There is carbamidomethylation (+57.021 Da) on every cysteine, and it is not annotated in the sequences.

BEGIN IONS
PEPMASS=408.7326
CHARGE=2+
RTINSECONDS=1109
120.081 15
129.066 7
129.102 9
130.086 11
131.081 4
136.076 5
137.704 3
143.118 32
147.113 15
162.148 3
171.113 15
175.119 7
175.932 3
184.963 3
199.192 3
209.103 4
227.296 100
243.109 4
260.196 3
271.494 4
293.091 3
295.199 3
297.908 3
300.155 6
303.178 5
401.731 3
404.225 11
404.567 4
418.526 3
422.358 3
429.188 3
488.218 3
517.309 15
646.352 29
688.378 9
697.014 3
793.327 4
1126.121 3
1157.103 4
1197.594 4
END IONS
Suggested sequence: GLELTQR
Match confidence: 0.99
Modifications: none
Formula: C34H61N11O12
Calculated monoisotopic mass: 815.4501 Da
Cleavages seen: 5 of 6
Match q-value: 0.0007
Neutral mass: 815.451 Da
Residues the ladder does not order: G1-L2
Identified fragments: y1 = 175.119 | y2 = 303.178 | y3 = 404.225 | y4 = 517.309 | y5 = 646.352 | b2 = 171.113 | b3 = 300.155 | a2 = 143.118

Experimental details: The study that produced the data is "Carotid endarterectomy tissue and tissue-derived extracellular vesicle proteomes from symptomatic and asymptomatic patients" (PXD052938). The sample is from Homo sapiens. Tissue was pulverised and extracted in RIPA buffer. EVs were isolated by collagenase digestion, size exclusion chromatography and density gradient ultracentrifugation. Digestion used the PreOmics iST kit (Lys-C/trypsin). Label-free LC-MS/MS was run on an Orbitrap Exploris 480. The digesting enzyme was trypsin. Fragmentation by HCD; spectra measured on Orbitrap Exploris 480.